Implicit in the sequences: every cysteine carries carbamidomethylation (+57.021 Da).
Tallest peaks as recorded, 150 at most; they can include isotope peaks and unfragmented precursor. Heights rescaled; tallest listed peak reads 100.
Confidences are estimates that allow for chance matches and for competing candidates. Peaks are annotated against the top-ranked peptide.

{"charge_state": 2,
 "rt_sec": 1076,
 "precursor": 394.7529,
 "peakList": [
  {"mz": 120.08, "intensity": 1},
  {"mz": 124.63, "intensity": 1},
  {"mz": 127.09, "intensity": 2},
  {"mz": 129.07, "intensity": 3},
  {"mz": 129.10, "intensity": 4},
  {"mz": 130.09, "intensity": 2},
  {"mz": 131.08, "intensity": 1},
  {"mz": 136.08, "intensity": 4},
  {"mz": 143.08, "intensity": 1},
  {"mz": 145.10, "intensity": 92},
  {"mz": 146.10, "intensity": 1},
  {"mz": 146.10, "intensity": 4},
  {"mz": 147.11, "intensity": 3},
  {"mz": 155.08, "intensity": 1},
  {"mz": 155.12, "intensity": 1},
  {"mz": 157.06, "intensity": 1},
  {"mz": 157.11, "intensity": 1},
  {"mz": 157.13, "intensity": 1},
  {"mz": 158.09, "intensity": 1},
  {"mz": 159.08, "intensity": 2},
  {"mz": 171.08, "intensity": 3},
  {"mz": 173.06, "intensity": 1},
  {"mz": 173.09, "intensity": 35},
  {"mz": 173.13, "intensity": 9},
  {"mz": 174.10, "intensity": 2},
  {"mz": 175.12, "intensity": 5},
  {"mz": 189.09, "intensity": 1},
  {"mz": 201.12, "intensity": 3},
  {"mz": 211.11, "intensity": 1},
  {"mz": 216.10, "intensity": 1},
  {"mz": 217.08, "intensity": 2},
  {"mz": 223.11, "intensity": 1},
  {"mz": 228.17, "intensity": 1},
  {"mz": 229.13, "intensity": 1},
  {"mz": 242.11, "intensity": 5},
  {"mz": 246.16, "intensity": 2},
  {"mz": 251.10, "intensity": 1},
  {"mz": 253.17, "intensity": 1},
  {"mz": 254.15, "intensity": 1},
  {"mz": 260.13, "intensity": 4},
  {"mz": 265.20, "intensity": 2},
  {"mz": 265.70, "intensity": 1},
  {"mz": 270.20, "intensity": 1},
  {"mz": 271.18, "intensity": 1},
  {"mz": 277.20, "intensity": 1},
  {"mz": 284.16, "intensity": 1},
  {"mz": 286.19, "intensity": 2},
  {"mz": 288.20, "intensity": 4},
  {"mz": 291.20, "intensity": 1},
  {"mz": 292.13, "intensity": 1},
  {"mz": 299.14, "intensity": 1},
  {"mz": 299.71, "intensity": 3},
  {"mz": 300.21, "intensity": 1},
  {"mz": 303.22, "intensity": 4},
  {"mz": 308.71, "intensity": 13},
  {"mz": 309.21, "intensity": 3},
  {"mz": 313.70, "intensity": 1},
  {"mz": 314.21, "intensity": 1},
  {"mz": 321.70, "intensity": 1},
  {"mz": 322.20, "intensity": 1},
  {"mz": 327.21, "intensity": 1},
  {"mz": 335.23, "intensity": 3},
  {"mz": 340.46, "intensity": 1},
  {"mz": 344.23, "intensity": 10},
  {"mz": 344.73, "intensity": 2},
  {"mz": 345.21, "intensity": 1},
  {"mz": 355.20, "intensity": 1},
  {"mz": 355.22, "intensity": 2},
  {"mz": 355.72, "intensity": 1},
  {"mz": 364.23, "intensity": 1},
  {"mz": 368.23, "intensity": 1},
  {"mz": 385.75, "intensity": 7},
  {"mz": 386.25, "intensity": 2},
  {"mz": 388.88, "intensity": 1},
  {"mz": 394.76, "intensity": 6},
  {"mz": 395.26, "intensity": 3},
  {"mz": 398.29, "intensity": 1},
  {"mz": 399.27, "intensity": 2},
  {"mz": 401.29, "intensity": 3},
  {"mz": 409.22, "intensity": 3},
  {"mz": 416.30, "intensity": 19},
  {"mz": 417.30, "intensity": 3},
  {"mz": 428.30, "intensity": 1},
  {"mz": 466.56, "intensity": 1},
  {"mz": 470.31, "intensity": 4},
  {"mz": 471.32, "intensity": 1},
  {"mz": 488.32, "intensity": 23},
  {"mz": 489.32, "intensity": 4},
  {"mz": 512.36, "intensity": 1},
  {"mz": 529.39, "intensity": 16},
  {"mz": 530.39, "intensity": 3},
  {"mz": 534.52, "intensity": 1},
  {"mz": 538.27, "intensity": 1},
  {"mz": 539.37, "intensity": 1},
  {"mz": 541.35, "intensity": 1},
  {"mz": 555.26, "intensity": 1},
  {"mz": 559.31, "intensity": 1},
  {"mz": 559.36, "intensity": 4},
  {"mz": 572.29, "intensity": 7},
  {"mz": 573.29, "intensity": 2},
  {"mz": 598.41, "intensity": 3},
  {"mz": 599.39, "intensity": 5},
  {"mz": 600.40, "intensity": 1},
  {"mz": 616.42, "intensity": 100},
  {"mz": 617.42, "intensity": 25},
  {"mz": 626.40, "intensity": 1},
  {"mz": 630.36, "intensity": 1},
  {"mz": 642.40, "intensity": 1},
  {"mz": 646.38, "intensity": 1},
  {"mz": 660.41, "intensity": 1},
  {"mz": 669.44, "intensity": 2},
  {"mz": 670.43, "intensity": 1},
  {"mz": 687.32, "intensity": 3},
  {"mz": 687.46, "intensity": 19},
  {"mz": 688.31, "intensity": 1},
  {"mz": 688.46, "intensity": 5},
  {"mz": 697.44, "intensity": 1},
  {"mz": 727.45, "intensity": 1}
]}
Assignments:
- y1-H2O, 129.10
- y1-NH3, 130.09
- int AS-CO, 131.08
- a2, 145.10
- a2 isotope, 146.10
- y1, 147.11
- b2-H2O, 155.08
- int AS, 159.08
- b2, 173.09
- int SI-CO, 173.13
- b2 isotope, 174.10
- int SI, 201.12
- b3-H2O, 242.11
- b3, 260.13
- y4^2, 265.20
- y4^2 isotope, 265.70
- int LR, 270.20
- y2-NH3, 286.19
- y5-H2O^2, 299.71
- y5-H2O^2 isotope, 300.21
- y2, 303.22
- y5^2, 308.71
- y5^2 isotope, 309.21
- int SIL, 314.21
- b6^2, 321.70
- b6^2 isotope, 322.20
- y6-H2O^2, 335.23
- y6^2, 344.23
- y6^2 isotope, 344.73
- b4-H2O, 355.20
- p-H2O^2, 385.75
- p-H2O^2 isotope, 386.25
- p^2, 394.76
- p^2 isotope, 395.26
- y3-H2O, 398.29
- y3-NH3, 399.27
- y3, 416.30
- y3 isotope, 417.30
- int SILR, 470.31
- int SILR isotope, 471.32
- y4-NH3, 512.36
- y4, 529.39
- y4 isotope, 530.39
- y5-H2O, 598.41
- y5-NH3, 599.39
- y5-NH3 isotope, 600.40
- y5, 616.42
- y5 isotope, 617.42
- b6, 642.40
- y6-H2O, 669.44
- y6-NH3, 670.43
- y6, 687.46
- y6 isotope, 688.46
Candidate: TASILRK (99%)
Mods: none
Elemental formula: C34H65N11O10
Theoretical neutral mass: 787.4916 Da
Mass error: -0.4 ppm
Source protein: RE1-silencing transcription factor-like isoform X4 (LOC113493546, A0A7E5VGK3)
Measured neutral mass: 787.491 Da

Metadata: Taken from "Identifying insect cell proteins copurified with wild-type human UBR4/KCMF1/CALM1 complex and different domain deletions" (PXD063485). Source species: Trichoplusia ni. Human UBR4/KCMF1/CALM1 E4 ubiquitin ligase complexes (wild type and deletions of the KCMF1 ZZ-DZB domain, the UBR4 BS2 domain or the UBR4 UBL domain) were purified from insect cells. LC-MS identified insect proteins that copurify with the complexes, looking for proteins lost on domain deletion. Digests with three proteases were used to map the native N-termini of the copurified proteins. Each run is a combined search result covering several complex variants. Sample conditions: strain: High Five cells; material: purified recombinant human UBR4/KCMF1/CALM1 complex with copurified insect proteins; extract: HisTrap affinity and size-exclusion purification. Enzyme used for proteolysis: trypsin. Instrument: Orbitrap Exploris 480 (fragmentation by HCD).